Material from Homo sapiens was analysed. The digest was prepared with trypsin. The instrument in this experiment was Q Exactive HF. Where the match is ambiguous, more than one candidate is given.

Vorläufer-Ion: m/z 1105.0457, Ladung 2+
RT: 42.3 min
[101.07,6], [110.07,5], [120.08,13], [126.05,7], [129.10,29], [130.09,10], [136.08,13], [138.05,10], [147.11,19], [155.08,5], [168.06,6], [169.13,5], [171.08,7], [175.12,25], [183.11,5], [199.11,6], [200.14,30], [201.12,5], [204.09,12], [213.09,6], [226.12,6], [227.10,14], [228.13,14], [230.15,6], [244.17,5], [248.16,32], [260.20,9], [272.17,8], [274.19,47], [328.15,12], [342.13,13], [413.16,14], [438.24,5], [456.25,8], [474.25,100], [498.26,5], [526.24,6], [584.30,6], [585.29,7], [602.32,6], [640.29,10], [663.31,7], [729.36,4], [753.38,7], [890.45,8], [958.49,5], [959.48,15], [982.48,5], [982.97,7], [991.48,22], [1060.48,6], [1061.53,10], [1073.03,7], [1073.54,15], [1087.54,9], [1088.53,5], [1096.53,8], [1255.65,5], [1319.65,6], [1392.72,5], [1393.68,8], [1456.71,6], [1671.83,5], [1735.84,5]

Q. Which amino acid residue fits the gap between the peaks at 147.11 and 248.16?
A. The match is threonine (T): gap 101.05, residue mass 101.05.

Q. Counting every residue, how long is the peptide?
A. The peptide is 19 residues long.

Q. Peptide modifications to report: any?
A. Yes. To report: oxidation on M10.

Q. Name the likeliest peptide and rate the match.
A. NLPEDAIHTM[+15.9949]IENLQPETK [99%]

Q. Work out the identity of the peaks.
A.
| m/z | ion |
|---|---|
| 101.07 | Q immonium |
| 110.07 | H immonium |
| 129.10 | y1-H2O |
| 130.09 | y1-NH3 |
| 147.11 | y1 |
| 199.11 | internal PE-CO |
| 200.14 | a2 |
| 226.12 | internal QP |
| 227.10 | internal PE |
| 228.13 | b2 |
| 230.15 | y2-H2O |
| 248.16 | y2 |
| 328.15 | internal PET |
| 342.13 | internal PED |
| 413.16 | internal PEDA |
| 456.25 | y4-H2O |
| 474.25 | y4 |
| 584.30 | y5-H2O |
| 585.29 | y5-NH3 |
| 602.32 | y5 |
| 640.29 | b6 |
| 663.31 | internal PEDAIH |
| 753.38 | b7 |
| 890.45 | b8 |
| 958.49 | y8 |
| 982.48 | y17-H2O²⁺ |
| 982.97 | y17-NH3²⁺ |
| 991.48 | b9 |
| 1096.53 | p-NH3²⁺ |
| 1255.65 | y11-CH4SO |
| 1319.65 | y11 |
| 1456.71 | y12 |
| 1671.83 | b15-CH4SO |
| 1735.84 | b15 |

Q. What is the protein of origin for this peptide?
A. Collagen alpha-1(XII) chain (COL12A1, Q99715), residues 952 to 970.

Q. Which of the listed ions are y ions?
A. y1, y2, y4, y5, y8, y11 and y12.

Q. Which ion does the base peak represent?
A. The peak at m/z 474.25 is assigned to y4, which represents the last 4 residues (PETK), charge 1+.

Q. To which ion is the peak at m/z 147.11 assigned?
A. The peak at m/z 147.11 is the ion y1, which here means the last residue (K), charge 1+.